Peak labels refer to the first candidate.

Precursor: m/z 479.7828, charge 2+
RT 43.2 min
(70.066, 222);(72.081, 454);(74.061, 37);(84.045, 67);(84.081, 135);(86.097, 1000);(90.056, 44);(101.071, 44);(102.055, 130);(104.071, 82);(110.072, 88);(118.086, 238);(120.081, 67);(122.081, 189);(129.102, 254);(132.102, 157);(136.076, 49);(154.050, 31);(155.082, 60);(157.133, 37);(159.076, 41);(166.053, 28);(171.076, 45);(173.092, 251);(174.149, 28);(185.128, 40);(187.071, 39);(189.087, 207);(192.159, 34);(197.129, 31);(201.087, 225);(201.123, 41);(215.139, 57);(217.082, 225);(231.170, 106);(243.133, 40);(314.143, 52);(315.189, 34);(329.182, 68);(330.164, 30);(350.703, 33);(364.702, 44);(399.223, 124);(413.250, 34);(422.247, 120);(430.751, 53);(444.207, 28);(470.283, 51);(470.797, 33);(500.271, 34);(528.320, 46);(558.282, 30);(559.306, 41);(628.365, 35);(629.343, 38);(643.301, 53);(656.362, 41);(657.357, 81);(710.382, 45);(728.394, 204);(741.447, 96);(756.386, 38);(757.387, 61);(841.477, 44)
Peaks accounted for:
m/z 86.10: imm L/I
m/z 72.08: imm V
m/z 173.09: a2
m/z 118.09: y1
m/z 201.09: b2
m/z 728.39: b7
m/z 84.08: imm K-NH3
m/z 102.06: imm E
m/z 231.17: y2
m/z 741.45: y7-NH3
m/z 657.36: b6
m/z 329.18: b3
m/z 84.05: imm E-H2O
m/z 710.38: b7-H2O
m/z 101.07: imm Q
m/z 841.48: b8
m/z 364.70: b7 2+
m/z 185.13: int(AI)
m/z 74.06: imm T
m/z 157.13: int(AI-CO)
m/z 558.28: b5
Candidate peptides:
- AEKTQVAIV	weak
- ASKLQEALV	very weak
Neutral mass: 957.551 Da
Probable second peptide in the scan: SELKTPPSV, charge 2, m/z 479.27; its peaks: b2 217.08, b3 330.16, y4 399.22, y5 500.27, b5 559.31, y6 628.37, b6 656.36

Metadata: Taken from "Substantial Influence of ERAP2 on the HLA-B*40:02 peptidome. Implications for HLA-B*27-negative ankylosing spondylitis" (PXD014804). organism=Homo sapiens. Sample conditions: strain: HMy2.C1R transfected with HLA-B*40:02; material: B lymphoblastoid cells; extract: HLA class I-bound peptides (W6/32 immunoaffinity, acid elution). These are peptides measured without any protease digest. Instrument and fragmentation method: Q Exactive, HCD.